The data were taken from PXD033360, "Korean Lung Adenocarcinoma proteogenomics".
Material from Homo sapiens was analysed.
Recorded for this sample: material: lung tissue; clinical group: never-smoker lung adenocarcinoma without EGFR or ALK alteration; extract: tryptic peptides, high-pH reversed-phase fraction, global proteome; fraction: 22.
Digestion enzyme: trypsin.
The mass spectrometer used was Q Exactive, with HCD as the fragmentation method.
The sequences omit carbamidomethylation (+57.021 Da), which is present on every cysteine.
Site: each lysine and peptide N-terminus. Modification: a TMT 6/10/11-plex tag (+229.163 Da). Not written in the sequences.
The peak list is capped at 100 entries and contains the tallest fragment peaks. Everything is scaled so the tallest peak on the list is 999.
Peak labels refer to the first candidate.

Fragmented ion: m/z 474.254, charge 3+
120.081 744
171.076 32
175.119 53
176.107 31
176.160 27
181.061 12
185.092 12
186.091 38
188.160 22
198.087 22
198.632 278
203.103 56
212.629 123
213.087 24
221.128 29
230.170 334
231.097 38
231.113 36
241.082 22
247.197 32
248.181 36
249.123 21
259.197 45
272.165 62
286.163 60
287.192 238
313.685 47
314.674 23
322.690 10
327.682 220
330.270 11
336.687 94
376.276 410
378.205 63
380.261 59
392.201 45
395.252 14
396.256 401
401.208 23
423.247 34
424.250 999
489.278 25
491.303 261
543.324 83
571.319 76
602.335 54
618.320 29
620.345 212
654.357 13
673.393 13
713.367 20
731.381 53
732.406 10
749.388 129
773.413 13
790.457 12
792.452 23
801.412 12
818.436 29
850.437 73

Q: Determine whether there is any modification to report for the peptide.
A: Modifications to report: none.

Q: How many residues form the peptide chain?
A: Residues: 8.

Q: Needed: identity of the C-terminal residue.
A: It is lysine (K).

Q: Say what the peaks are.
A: b2+ = 424.250, imm(F) = 120.081, y1+ = 376.276, a2+ = 396.256, intact tag = 230.170, y2+ = 491.303, b1+ = 287.192, b4-H2O++ = 327.682, y3+ = 620.345, y4+ = 749.388, b2++ = 212.629, b4++ = 336.687, a3+ = 543.324, b3+ = 571.319, y5+ = 850.437, b3++ = 286.163, int. TE-CO = 203.103, y3-H2O+ = 602.335, y4-H2O+ = 731.381, b5-H2O++ = 392.201, a1+ = 259.197, int. TE = 231.097, int. FT-H2O = 231.113, int. FT-CO = 221.128, int. TE-H2O = 213.087, b5++ = 401.208, int. FT = 249.123, a5+ = 773.413, b4-H2O+ = 654.357, b5+ = 801.412

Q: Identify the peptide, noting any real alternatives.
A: {"GHFTEEDK": 0.99}